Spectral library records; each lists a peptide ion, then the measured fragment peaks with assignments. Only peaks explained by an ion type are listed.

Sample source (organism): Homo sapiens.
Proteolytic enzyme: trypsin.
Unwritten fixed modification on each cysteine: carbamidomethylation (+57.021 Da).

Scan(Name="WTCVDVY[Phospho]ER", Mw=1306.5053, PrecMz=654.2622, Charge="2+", MZ=[448.167, 501.691, 510.695, 547.186, 561.222, 645.754, 761.287, 860.354, 1003.357, 1020.384, 1121.432], y=[118, 66, 134, 378, 106, 509, 1000, 652, 106, 803, 440], assignment=["b3", "y7-H2O²⁺", "y7²⁺", "y3", "y8²⁺", "precursor-NH3²⁺", "y5", "y6", "y7-NH3", "y7", "y8"])
Confidence: very strong

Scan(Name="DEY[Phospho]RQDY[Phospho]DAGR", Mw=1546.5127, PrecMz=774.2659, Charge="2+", MZ=[303.172, 418.201, 644.215, 652.226, 661.232, 716.744, 725.278, 765.257, 765.743, 887.291, 888.299, 1130.315, 1245.353], y=[245, 263, 224, 987, 531, 315, 300, 1000, 275, 336, 341, 400, 471], assignment=["y3", "y4", "b4", "y9²⁺", "y5", "y10²⁺", "precursor-H3PO4²⁺", "precursor-H2O²⁺", "precursor-NH3²⁺", "b6", "b6 iso1", "b7", "b8"])
Confidence: very strong

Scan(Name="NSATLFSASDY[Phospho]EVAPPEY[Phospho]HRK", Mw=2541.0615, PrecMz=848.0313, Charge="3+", MZ=[374.165, 469.239, 487.250, 503.729, 617.289, 634.321, 721.350, 810.011, 815.364, 832.325, 842.026, 909.391, 911.364, 954.882, 1006.460, 1028.420, 1077.485, 1084.950, 1126.972, 1135.480, 1170.996], y=[233, 314, 248, 1000, 144, 316, 191, 154, 121, 137, 443, 264, 375, 808, 140, 940, 118, 472, 159, 500, 454], assignment=["b4", "b5-H2O", "b5", "y7²⁺", "b6-NH3", "b6", "b7", "y20³⁺", "precursor-H3PO4³⁺", "y12²⁺", "precursor-H2O³⁺", "y6", "y14²⁺", "y15²⁺", "y7", "y16²⁺", "y8", "y17²⁺", "y18-NH3²⁺", "y18²⁺", "y19²⁺"])
Confidence: very strong